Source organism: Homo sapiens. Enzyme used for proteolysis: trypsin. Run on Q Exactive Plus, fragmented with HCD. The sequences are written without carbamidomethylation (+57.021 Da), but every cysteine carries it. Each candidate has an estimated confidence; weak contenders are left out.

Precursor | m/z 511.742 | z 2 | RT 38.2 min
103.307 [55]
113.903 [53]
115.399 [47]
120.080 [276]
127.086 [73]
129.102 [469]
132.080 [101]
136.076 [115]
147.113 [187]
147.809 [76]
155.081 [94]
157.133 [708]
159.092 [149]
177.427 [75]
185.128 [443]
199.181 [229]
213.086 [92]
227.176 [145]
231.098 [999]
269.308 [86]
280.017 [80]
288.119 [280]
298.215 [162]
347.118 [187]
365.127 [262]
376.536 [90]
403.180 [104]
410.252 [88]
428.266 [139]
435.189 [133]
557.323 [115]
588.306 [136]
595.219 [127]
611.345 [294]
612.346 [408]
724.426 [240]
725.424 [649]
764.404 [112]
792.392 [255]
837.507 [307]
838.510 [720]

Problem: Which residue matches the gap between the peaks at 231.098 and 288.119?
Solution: Spacing 57.021 -> glycine (G), residue mass 57.021.

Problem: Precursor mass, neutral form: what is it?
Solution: Taking the proton mass 1.00728 off the m/z and then multiplying by 2 gives 1021.469 Da.

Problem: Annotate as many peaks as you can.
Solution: 231.098 [y2], 288.119 [y3], 435.189 [y4], 595.219 [y5], 428.266 [b3], 792.392 [b6], 213.086 [y2-H2O], 410.252 [b3-H2O], 365.127 [internal-CFG], 120.080 [Imm-F], 159.092 [Imm-W]

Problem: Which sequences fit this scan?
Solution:
* KIWCFGPD, probability 98%

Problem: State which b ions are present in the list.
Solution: b3 and b6.

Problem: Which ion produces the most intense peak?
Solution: m/z: 231.098 | Ion: y2 | Description: the last 2 residues (PD), charge 1+